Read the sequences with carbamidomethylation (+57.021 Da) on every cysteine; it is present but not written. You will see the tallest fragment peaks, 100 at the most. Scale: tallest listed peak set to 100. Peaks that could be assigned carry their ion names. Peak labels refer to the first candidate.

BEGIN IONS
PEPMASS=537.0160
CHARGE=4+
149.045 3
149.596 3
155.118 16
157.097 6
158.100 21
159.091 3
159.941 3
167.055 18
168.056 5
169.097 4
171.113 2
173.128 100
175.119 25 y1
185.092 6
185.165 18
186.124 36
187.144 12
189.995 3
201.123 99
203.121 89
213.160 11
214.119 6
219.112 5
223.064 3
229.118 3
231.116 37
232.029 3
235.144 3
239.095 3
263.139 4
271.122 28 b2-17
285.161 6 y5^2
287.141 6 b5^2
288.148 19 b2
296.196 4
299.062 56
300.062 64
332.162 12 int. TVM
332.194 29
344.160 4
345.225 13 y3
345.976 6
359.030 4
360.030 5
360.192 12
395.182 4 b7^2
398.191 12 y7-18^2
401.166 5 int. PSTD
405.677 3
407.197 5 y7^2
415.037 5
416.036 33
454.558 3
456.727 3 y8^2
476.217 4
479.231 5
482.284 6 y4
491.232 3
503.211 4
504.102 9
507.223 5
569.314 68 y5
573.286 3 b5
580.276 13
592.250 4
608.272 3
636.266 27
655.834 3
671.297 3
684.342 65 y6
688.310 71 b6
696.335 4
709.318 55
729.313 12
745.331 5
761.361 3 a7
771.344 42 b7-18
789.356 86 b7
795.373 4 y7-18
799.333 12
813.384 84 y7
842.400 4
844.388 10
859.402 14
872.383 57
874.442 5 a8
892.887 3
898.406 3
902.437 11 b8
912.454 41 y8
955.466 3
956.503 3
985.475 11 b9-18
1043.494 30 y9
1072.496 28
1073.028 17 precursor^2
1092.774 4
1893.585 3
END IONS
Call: MRPSTDTITVMVEN(+0.98)SHGLR
Confidence in the match: 0.99
Intensity explained: 39%
Bonds covered: 13 of 18
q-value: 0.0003
Observed mass: 2144.035 Da
Order not shown by the fragments: M1-R2, P3-T5, T9-V10, G17-L18

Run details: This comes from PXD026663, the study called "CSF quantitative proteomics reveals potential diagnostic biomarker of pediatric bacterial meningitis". Organism(s): Homo sapiens. Recorded for this sample: material: cerebrospinal fluid. Protease used: trypsin. These spectra were measured on Q Exactive. Fragments with a clear isotope pattern were recalculated as singly charged ions.